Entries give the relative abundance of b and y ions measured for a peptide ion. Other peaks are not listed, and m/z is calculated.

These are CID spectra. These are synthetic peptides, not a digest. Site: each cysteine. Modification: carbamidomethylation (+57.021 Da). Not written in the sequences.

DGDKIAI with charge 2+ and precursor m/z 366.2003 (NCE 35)
<pre>
132.102 [3770] y1
173.056 [856] b2
203.139 [2371] y2
265.134 [27] b5(2+)
280.176 [39] y5(2+)
288.083 [690] b3
300.653 [524] b6(2+)
308.687 [450] y6(2+)
316.223 [313] y3
416.178 [626] b4
444.318 [1008] y4
529.262 [2288] b5
559.345 [1981] y5
600.299 [10000] b6
616.366 [191] y6
</pre>

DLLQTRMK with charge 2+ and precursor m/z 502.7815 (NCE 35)
<pre>
147.113 [157] y1
229.118 [3005] b2
268.155 [34] y4(2+)
278.153 [497] y2
332.184 [314] y5(2+)
342.202 [931] b3
364.208 [121] b6(2+)
388.726 [4976] y6(2+)
429.729 [92] b7(2+)
434.254 [811] y3
445.268 [10000] y7(2+)
470.261 [363] b4
535.302 [4514] y4
571.309 [131] b5
663.361 [6836] y5
727.410 [1251] b6
776.445 [3245] y6
858.450 [1344] b7
889.529 [10] y7
</pre>

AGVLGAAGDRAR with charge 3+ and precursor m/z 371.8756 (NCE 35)
<pre>
129.066 [201] b2
175.119 [33] y1
228.134 [1521] b3
246.156 [19] y2
259.146 [56] y4(2+)
287.656 [159] y5(2+)
323.175 [242] y6(2+)
341.218 [1538] b4
358.694 [651] y7(2+)
387.204 [10000] y8(2+)
398.240 [109] b5
402.257 [82] y3
434.735 [61] b10(2+)
443.746 [6396] y9(2+)
469.277 [74] b6
470.254 [73] b11(2+)
493.281 [2181] y10(2+)
517.284 [33] y4
521.791 [1611] y11(2+)
540.314 [30] b7
574.306 [7] y5
597.336 [12] b8
645.343 [15] y6
712.362 [5] b9
716.380 [3] y7
</pre>

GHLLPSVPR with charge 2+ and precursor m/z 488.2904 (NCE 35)
<pre>
175.119 [76] y1
195.088 [2649] b2
211.132 [16] b4(2+)
272.172 [364] y2
278.166 [25] y5(2+)
303.174 [24] b6(2+)
308.172 [5620] b3
334.708 [6] y6(2+)
371.240 [87] y3
391.250 [51] y7(2+)
401.235 [28] b8(2+)
421.256 [4976] b4
458.272 [468] y4
459.780 [268] y8(2+)
518.309 [133] b5
555.325 [10000] y5
605.341 [49] b6
668.409 [4729] y6
704.409 [309] b7
781.493 [4395] y7
801.462 [26] b8
918.552 [1] y8
</pre>

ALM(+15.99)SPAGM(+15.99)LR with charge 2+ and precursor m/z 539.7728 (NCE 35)
<pre>
175.119 [315] y1
185.128 [321] b2
282.152 [7] y5(2+)
288.203 [512] y2
330.679 [233] y6(2+)
332.164 [1940] b3
374.195 [374] y7(2+)
419.196 [2798] b4
435.238 [221] y3
447.712 [10000] y8(2+)
492.260 [983] y4
504.254 [672] y9(2+)
516.249 [234] b5
563.297 [576] y5
587.286 [519] b6
644.307 [123] b7
660.350 [8608] y6
747.382 [9497] y7
791.343 [338] b8
894.417 [1638] y8
904.427 [811] b9
1007.501 [17] y9
</pre>

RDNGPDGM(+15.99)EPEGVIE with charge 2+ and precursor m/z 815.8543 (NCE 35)
<pre>
261.145 [1110] y2
272.135 [96] b2
360.213 [74] y3
386.178 [224] b3
417.234 [235] y4
430.172 [15] b8(2+)
443.200 [179] b4
540.253 [130] b5
543.219 [52] b10(2+)
546.277 [79] y5
607.741 [315] b11(2+)
636.251 [688] b12(2+)
643.330 [3167] y6
655.279 [1837] b6
685.786 [9429] b13(2+)
712.301 [224] b7
742.328 [10000] b14(2+)
772.372 [706] y7
859.336 [1191] b8
919.408 [98] y8
976.429 [1155] y9
988.379 [4231] b9
1085.432 [133] b10
1091.456 [48] y10
1188.509 [211] y11
1214.474 [1182] b11
1245.530 [377] y12
1271.496 [480] b12
1359.573 [161] y13
1370.564 [4939] b13
1474.600 [6] y14
1483.648 [27] b14
</pre>

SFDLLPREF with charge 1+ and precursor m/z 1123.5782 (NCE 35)
<pre>
350.135 [175] b3
463.219 [114] b4
548.283 [1052] y4
576.303 [98] b5
661.367 [307] y5
673.356 [12] b6
774.451 [10000] y6
829.457 [457] b7
889.478 [359] y7
958.499 [1028] b8
1036.546 [37] y8
</pre>

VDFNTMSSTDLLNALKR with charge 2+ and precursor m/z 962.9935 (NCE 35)
<pre>
303.214 [266] y2
362.171 [66] b3
416.298 [417] y3
476.214 [258] b4
487.335 [595] y4
522.314 [58] y9(2+)
565.830 [106] y10(2+)
577.262 [331] b5
601.378 [1957] y5
609.346 [359] y11(2+)
674.866 [434] y12(2+)
708.302 [509] b6
714.462 [1531] y6
725.390 [966] y13(2+)
782.412 [1287] y14(2+)
795.334 [252] b7
827.546 [4768] y7
855.946 [10000] y15(2+)
875.938 [31] b16(2+)
882.366 [192] b8
913.459 [829] y16(2+)
942.573 [1637] y8
983.414 [71] b9
1043.621 [1947] y9
1098.441 [704] b10
1130.653 [3154] y10
1211.525 [186] b11
1217.685 [5874] y11
1324.609 [139] b12
1348.725 [2466] y12
1438.652 [79] b13
1449.773 [1016] y13
1509.689 [283] b14
1563.816 [196] y14
1622.773 [108] b15
1710.884 [29] y15
1750.868 [127] b16
1825.911 [4] y16
</pre>

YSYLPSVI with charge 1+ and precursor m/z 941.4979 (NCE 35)
<pre>
318.202 [77] y3
414.166 [435] b3
415.255 [8960] y4
527.250 [1161] b4
528.339 [865] y5
624.303 [338] b5
691.403 [598] y6
711.335 [509] b6
778.435 [33] y7
810.403 [10000] b7
</pre>

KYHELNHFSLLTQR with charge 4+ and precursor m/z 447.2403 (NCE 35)
<pre>
143.746 [20] b3(3+)
152.092 [65] y2(2+)
175.119 [690] y1
202.616 [632] y3(2+)
215.116 [282] b3(2+)
259.158 [1163] y4(2+)
262.470 [383] b6(3+)
292.166 [218] b2
303.178 [2363] y2
308.156 [292] b7(3+)
315.700 [730] y5(2+)
334.522 [854] y8(3+)
336.179 [485] b5(2+)
357.179 [2404] b8(3+)
359.216 [291] y6(2+)
372.537 [313] y9(3+)
386.189 [3352] b9(3+)
393.201 [340] b6(2+)
404.225 [9897] y3
423.884 [2632] b10(3+)
429.224 [4148] b3
432.751 [3535] y7(2+)
453.246 [581] y11(3+)
461.579 [3723] b11(3+)
461.730 [3723] b7(2+)
495.261 [922] b12(3+)
498.932 [784] y12(3+)
501.280 [281] y8(2+)
517.309 [3105] y4
535.264 [847] b8(2+)
553.286 [2415] y13(3+)
558.267 [1172] b4
558.301 [1172] y9(2+)
578.780 [2308] b9(2+)
630.393 [1129] y5
635.322 [10000] b10(2+)
671.351 [215] b5
679.365 [626] y11(2+)
691.864 [2739] b11(2+)
717.425 [1317] y6
747.894 [399] y12(2+)
785.394 [101] b6
806.418 [37] b13(2+)
922.453 [79] b7
1069.521 [39] b8
</pre>

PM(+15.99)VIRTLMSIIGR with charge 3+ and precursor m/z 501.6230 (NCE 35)
<pre>
173.116 [335] y3(2+)
175.119 [1371] y1
232.140 [452] y2
245.095 [1840] b2
273.174 [185] y5(2+)
307.178 [395] b5(2+)
344.164 [658] b3
345.224 [2014] y3
357.702 [1249] b6(2+)
395.236 [264] y7(2+)
414.244 [3203] b7(2+)
445.760 [2089] y8(2+)
457.248 [2688] b4
458.309 [2522] y4
479.764 [3196] b8(2+)
523.811 [1086] y9(2+)
545.341 [3174] y5
580.353 [2598] y10(2+)
613.349 [1008] b5
629.887 [10000] y11(2+)
676.381 [1686] y6
703.405 [2213] y12(2+)
714.397 [447] b6
789.465 [235] y7
827.481 [667] b7
890.513 [256] y8
958.521 [161] b8
1045.553 [90] b9
1046.614 [74] y9
1158.637 [56] b10
</pre>

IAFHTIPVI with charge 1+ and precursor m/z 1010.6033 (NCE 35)
<pre>
328.223 [76] y3
332.197 [18] b3
441.307 [189] y4
469.256 [366] b4
542.355 [448] y5
570.303 [2189] b5
679.414 [415] y6
683.388 [10000] b6
780.440 [124] b7
826.482 [224] y7
879.509 [1504] b8
897.519 [116] y8
</pre>